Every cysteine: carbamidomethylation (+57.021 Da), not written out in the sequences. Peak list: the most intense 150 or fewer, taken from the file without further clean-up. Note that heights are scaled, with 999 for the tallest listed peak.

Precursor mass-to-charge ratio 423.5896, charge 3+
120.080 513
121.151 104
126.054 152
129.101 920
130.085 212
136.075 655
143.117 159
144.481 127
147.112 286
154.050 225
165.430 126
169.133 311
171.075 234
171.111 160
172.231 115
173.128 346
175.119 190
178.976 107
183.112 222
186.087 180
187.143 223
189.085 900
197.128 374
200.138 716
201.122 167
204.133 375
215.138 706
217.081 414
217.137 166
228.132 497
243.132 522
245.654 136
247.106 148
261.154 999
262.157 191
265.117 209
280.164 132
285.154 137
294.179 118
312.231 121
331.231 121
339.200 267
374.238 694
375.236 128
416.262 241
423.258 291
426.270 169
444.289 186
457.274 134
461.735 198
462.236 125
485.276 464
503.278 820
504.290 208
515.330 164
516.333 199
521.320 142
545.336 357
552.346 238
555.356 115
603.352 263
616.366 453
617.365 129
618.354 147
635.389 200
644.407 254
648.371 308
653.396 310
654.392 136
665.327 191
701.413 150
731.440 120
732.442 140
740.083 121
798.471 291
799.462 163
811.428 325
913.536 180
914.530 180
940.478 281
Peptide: NIKPVTLELGGK
ID confidence: 0.99
PTMs: none
Chemical formula: C57H101N15O17
Precursor error: -2.4 ppm
Intensity explained: 40%
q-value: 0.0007
Protein: Aldehyde dehydrogenase domain-containing protein (alh-11, Q20352)
Location: 442-453
Taxon: Caenorhabditis elegans
Order not shown by the fragments: N1-I2, P4-V5
Fragment annotation: y3 at 261.154 | y1-H2O at 129.101 | y5 at 503.278 | a2 at 200.138 | y4 at 374.238 | b2 at 228.132 | y5-H2O at 485.276 | y6 at 616.366 | y2 at 204.133 | b6 at 653.396 | y8-H2O at 798.471 | y1 at 147.112 | b3-NH3 at 339.200 | b5 at 552.346 | y1-NH3 at 130.085 | b6-H2O at 635.389 | y3 13C at 262.157 | y9 at 913.536 | int(KPVT) at 426.270 | y8-NH3 at 799.462 | y10(2+) at 521.320 | y9(2+) at 457.274 | y6 13C at 617.365 | b7-NH3(2+) at 375.236

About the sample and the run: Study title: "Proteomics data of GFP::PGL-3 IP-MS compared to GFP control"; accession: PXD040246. The sample was taken from Caenorhabditis elegans. The sample: material: embryos; treatment: heat stress (26 °C); extract: GFP-Trap immunoprecipitation. The proteins underwent trypsin digestion. Tandem mass spectra were obtained on Orbitrap Exploris 480 by means of HCD fragmentation.